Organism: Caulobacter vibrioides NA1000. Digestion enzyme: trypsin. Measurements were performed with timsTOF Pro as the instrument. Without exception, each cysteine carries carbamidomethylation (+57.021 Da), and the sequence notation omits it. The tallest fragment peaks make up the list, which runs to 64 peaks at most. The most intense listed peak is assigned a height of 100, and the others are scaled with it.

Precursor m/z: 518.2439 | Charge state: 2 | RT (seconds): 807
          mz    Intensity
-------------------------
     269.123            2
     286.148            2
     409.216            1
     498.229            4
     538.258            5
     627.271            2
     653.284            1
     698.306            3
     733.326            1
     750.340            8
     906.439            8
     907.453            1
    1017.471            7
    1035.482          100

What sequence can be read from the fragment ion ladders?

Neutral precursor mass: 1034.473 Da, from m/z 518.2439 at charge 2+.

y fragments, read from the C-terminus, starting with one water and one proton (19.018):
y? 409.216: +390.198 = residues left unassigned
y? 538.258: +129.042 = E
y? 653.284: +115.026 = D
y? 750.340: +97.056 = P
y? 906.439: +156.099 = R
Gap between the last y ion and the whole peptide (MH+): 129.04 = E

b ions: N-terminus first, starting mass one proton (1.007):
b2 286.148: +285.141 = a gap that could be E + R, or V + W
b4 498.229: +212.081 = a gap that could be D + P
b5 627.271: +129.042 = E
b6 698.306: +71.035 = A
Taking water and the last b ion from MH+ leaves 319.16 = a gap that could be R + Y

Reading, N- to C-terminus: ERPDEA[319.16] (unresolved stretches are given as masses).

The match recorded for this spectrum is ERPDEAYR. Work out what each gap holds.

YR accounts for the 319.16 gap (calc. 319.164).
Whole peptide: calculated 1034.478 Da, measured 1034.473.

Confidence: 99%
Fragment matches:
| m/z | ion |
|---|---|
| 269.123 | b2-NH3 |
| 286.148 | b2 |
| 409.216 | y3 |
| 498.229 | b4 |
| 538.258 | y4 |
| 627.271 | b5 |
| 653.284 | y5 |
| 698.306 | b6 |
| 750.340 | y6 |
| 906.439 | y7 |
| 1035.482 | parent |